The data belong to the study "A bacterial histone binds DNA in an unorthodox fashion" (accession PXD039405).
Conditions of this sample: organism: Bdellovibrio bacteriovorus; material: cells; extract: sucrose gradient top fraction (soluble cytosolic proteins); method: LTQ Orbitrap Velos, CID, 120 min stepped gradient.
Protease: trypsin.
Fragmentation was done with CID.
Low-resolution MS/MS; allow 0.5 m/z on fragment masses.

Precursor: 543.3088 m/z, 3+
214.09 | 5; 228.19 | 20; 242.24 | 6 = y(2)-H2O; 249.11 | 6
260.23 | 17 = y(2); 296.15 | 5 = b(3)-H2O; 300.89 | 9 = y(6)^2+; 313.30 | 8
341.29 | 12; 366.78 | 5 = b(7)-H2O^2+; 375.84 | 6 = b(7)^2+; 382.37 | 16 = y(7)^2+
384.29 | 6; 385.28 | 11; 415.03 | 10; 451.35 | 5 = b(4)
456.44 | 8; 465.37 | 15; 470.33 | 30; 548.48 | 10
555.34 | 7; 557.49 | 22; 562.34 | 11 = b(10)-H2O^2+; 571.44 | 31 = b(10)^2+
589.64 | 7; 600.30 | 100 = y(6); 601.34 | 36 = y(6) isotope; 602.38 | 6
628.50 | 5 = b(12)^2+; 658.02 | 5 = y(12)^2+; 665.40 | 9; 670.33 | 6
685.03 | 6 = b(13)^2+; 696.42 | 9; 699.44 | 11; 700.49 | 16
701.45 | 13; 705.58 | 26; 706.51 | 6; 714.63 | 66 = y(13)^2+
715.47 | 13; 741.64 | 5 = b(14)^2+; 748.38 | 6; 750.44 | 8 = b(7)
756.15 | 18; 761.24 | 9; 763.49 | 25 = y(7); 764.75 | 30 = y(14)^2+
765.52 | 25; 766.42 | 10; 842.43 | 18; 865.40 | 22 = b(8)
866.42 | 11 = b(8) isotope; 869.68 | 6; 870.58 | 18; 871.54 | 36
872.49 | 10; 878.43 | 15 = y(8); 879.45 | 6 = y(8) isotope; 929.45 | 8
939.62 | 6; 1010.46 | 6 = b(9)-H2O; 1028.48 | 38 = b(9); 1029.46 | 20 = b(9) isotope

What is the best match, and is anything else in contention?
{"VTLHTPTDYIGGILK": "near certain"}